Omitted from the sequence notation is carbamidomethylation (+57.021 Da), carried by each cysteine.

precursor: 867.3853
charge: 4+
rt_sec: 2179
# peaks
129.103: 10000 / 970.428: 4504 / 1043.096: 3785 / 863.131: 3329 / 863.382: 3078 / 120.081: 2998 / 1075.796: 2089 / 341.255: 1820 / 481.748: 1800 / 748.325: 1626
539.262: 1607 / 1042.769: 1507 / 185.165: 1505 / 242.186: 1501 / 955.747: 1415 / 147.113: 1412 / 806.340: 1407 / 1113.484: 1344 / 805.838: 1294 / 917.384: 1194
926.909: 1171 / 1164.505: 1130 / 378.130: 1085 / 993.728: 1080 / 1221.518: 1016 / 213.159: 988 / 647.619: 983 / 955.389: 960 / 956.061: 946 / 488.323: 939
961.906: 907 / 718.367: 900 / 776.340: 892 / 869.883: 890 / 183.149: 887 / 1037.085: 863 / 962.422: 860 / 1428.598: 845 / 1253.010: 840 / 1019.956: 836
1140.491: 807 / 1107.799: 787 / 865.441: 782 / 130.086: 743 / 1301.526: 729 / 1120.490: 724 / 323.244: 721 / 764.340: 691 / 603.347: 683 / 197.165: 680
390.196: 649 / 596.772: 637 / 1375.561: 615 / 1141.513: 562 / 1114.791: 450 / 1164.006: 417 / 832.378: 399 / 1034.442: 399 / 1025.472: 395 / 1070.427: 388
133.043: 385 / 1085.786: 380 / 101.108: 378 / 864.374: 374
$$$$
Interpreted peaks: 147.11 y1; 390.20 y3; 481.75 y8++; 539.26 y9++; 596.77 y10++; 748.33 y13++; 805.84 y14++; 869.88 y15++; 926.91 y16++; 970.43 y17++; 1019.96 y18++; 1120.49 y20++; 1164.01 y21++; 776.34 y21+++; 1221.52 y22++; 1301.53 y23++; 955.39 y25+++; 993.73 y26+++; 1042.77 y27+++; 1075.80 y28+++; 1113.48 y29+++; 242.19 b2; 341.26 b3; 488.32 b4; 603.35 b5; 718.37 b6; 865.44 b7; 1025.47 b8; 1140.49 b9; 1428.60 b12; 764.34 b13++; 1253.01 b22++; 129.10 y1-H2O; 130.09 y1-NH3; 832.38 y7-NH3; 961.91 y17-NH3++; 323.24 b3-H2O; 101.11 a1; 863.13 p-NH3++++; 185.17 int LV-CO; 213.16 int LV; 378.13 int FDD; 120.08 imm. F; 133.04 imm. C(cam); 806.34 y14++ isotope; 863.38 p-NH3++++ isotope; 1043.10 y27+++ isotope; 1164.51 y21++ isotope
Proposed sequence: KLVFDDFCDSSNVSNKDSSEDDISRSENEK
Probability correct: 99%
Molecular formula: C141H220N40O60S; Calculated mass: 3465.5114 Da; Precursor mass error: +0.2 ppm; Bond coverage: 21 of 29; From protein: ORC ubiquitin ligase 1 (OBI1, Q5W0B1); Taxon: Homo sapiens; Precursor neutral mass: 3465.512 Da; Residues the ladder does not order: S11-N12, S18-E20, I23-E27, N28-E29

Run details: The sample comes from Homo sapiens. Conditions of this sample: strain: HEK293; material: cells; extract: anti-FLAG immunoprecipitate. Protein digestion was performed with trypsin. The spectra were recorded with HCD fragmentation.